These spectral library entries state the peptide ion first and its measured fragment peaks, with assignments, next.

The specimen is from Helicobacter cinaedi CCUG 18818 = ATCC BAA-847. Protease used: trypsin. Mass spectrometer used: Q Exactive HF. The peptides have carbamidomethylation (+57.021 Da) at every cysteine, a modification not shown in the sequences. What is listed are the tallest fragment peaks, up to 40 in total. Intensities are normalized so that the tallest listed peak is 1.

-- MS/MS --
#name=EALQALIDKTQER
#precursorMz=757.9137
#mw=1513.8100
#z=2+
120.081; 0.19 / 173.092; 0.18 a2 / 175.119; 0.19 y1 / 183.076; 0.16 b2-H2O / 187.071; 0.10 / 200.103; 0.10 int QA / 201.087; 0.50 b2 / 242.150; 0.27 int LQ /
249.124; 0.21 / 258.109; 0.11 int QE / 277.118; 0.38 / 296.161; 0.24 b3-H2O / 300.156; 0.13 / 313.187; 0.33 int ALQ / 314.169; 0.15 b3 / 316.113; 0.12 /
334.140; 0.21 / 424.218; 0.18 b4-H2O / 435.187; 0.13 / 442.230; 0.10 b4 / 463.182; 0.29 / 495.257; 0.18 b5-H2O / 513.268; 0.25 b5 / 533.269; 0.21 y4 /
537.301; 0.11 y9²⁺ / 592.334; 0.13 / 592.819; 0.24 y10-NH3²⁺ / 601.332; 0.16 y10²⁺ / 657.874; 0.19 y11²⁺ / 661.363; 0.64 y5 / 748.908; 0.20 p-H2O²⁺ / 776.389; 0.77 y6 /
880.427; 0.15 / 889.474; 0.96 y7 / 950.461; 0.10 / 951.466; 0.18 / 1002.557; 0.82 y8 / 1073.595; 1.00 y9 / 1184.632; 0.16 y10-NH3 / 1201.655; 0.35 y10
Estimated probability: 0.99

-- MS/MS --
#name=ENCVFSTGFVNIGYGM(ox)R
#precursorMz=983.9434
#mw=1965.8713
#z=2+
120.081; 0.23 imm(F) / 129.102; 0.26 / 133.043; 0.34 imm(C(cam)) / 136.076; 0.15 imm(Y) / 175.119; 0.19 y1 / 221.129; 0.14 / 226.082; 0.22 b2-H2O / 232.111; 0.20 /
243.108; 0.14 / 244.092; 0.17 b2 / 260.106; 0.19 / 275.082; 0.14 / 295.103; 0.24 / 304.001; 0.15 / 313.114; 0.43 / 366.177; 0.18 /
379.173; 0.17 y3 / 386.113; 0.81 b3-H2O / 394.172; 0.41 / 404.123; 0.63 b3 / 412.182; 0.29 / 485.180; 0.22 b4-H2O / 535.262; 0.46 y5-CH4SO / 599.260; 0.45 y5 /
712.339; 0.14 y6 / 762.387; 0.43 y7-CH4SO / 826.389; 0.33 y7 / 861.464; 0.27 / 925.454; 0.16 y8 / 1008.522; 0.22 y9-CH4SO / 1065.547; 0.84 y10-CH4SO / 1129.552; 0.40 y10 /
1166.602; 0.49 / 1167.586; 0.18 / 1230.588; 0.21 y11 / 1253.628; 0.98 y12-CH4SO / 1317.626; 0.41 y12 / 1400.696; 1.00 y13-CH4SO / 1464.688; 0.36 y13 / 1499.766; 0.18 y14-CH4SO
Estimated probability: 0.99

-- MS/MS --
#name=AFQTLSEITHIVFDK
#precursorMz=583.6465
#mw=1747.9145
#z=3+
101.071; 0.19 imm(Q) / 110.072; 0.12 imm(H) / 120.072; 0.08 / 120.081; 1.00 imm(F) / 120.090; 0.10 / 129.102; 0.11 y1-H2O / 130.086; 0.10 y1-NH3 / 147.113; 0.16 y1 /
185.092; 0.10 / 185.164; 0.09 / 187.144; 0.27 int TL-CO / 191.118; 0.85 a2 / 212.102; 0.16 / 215.140; 0.11 int TL / 217.082; 0.10 int SE / 217.137; 0.08 /
219.112; 0.19 b2 / 229.118; 0.12 / 242.149; 0.35 / 262.139; 0.21 y2 / 303.992; 0.24 / 304.035; 0.43 / 328.149; 0.12 / 330.167; 0.09 int LSE /
342.203; 0.13 / 352.201; 0.09 / 355.236; 0.10 / 379.715; 0.08 y6²⁺ / 409.208; 0.22 y3 / 470.265; 0.11 / 505.276; 0.08 / 508.275; 0.19 y4 /
594.818; 0.16 y10²⁺ / 621.367; 0.09 y5 / 681.354; 0.09 / 757.402; 0.10 y13-NH3²⁺ / 758.416; 0.13 y6 / 859.459; 0.19 y7 / 972.541; 0.10 y8 / 1188.623; 0.22 y10
Estimated probability: 0.99

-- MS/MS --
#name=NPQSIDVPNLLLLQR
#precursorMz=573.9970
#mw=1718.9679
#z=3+
159.113; 0.24 / 175.119; 0.28 y1 / 184.108; 0.07 a2 / 187.108; 0.09 / 199.181; 0.12 int LL-CO / 212.103; 0.46 b2 / 213.584; 0.08 / 226.118; 0.13 int PQ /
227.176; 0.08 int LL / 280.165; 0.16 / 286.150; 0.12 y2-NH3 / 301.149; 0.07 / 303.175; 0.14 y2 / 304.017; 0.13 / 325.189; 0.10 int PNL / 340.162; 0.08 b3 /
345.224; 0.12 / 393.250; 0.10 / 416.260; 0.53 y3 / 427.192; 0.09 b4 / 474.268; 0.10 / 522.265; 0.08 b5-H2O / 523.258; 0.07 / 529.345; 1.00 y4 /
541.262; 0.10 int PQSID / 637.330; 0.31 / 638.317; 0.09 / 640.329; 0.07 int PQSIDV / 642.429; 0.63 y5 / 655.305; 0.31 b6 / 736.367; 0.14 b7-H2O / 737.352; 0.09 b7-NH3 /
750.416; 0.15 / 754.373; 0.35 b7 / 755.515; 0.20 y6 / 821.448; 0.11 / 869.556; 0.25 y7 / 949.508; 0.17 / 965.478; 0.12 b9 / 966.607; 0.11 y8
Estimated probability: 0.99